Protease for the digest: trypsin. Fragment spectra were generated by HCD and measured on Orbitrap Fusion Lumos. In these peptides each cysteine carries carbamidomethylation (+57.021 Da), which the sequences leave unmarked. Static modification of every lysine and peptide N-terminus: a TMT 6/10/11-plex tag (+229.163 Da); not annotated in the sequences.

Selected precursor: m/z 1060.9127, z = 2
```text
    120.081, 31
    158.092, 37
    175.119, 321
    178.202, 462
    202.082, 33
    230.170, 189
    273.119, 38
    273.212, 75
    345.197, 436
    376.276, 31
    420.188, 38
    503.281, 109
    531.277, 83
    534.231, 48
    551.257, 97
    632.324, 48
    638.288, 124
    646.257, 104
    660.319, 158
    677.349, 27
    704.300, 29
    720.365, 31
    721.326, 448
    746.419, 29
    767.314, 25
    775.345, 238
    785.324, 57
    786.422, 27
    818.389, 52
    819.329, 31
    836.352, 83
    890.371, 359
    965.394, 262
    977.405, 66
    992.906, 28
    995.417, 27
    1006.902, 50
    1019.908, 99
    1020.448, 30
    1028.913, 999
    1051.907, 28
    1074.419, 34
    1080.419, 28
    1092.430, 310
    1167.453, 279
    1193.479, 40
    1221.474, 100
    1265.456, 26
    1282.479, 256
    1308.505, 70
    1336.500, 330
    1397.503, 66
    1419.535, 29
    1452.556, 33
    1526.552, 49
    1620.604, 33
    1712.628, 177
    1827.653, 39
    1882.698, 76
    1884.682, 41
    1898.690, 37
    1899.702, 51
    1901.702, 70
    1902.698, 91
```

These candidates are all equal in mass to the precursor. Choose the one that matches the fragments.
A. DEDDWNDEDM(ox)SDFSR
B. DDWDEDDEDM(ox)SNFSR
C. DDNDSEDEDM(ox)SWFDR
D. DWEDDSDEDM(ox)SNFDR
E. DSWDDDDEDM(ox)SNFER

Option D.

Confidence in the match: confident
Fragment ions:
m/z 175.119: y1
m/z 551.257: y4
m/z 638.288: y5
m/z 785.324: y6
m/z 345.197: b1
m/z 531.277: b2
m/z 660.319: b3
m/z 775.345: b4
m/z 890.371: b5
m/z 977.405: b6
m/z 1092.430: b7
m/z 1221.474: b8
m/z 1336.500: b9
m/z 158.092: y1-17
m/z 273.119: y2-17
m/z 420.188: y3-17
m/z 534.231: y4-17
m/z 721.326: y6-64
m/z 767.314: y6-18
m/z 836.352: y7-64
m/z 965.394: y8-64
m/z 1080.419: y9-64
m/z 1167.453: y10-64
m/z 1282.479: y11-64
m/z 1397.503: y12-64
m/z 1526.552: y13-64
m/z 1712.628: y14-64
m/z 1074.419: b7-18
m/z 1419.535: b10-64
m/z 1620.604: b12-64
m/z 1882.698: b14-64
m/z 503.281: a2
m/z 632.324: a3
m/z 1193.479: a8
m/z 1308.505: a9
m/z 1028.913: precursor-64^2+
m/z 1051.907: precursor-18^2+
m/z 202.082: int(SN)
m/z 120.081: immonium F
m/z 230.170: whole tag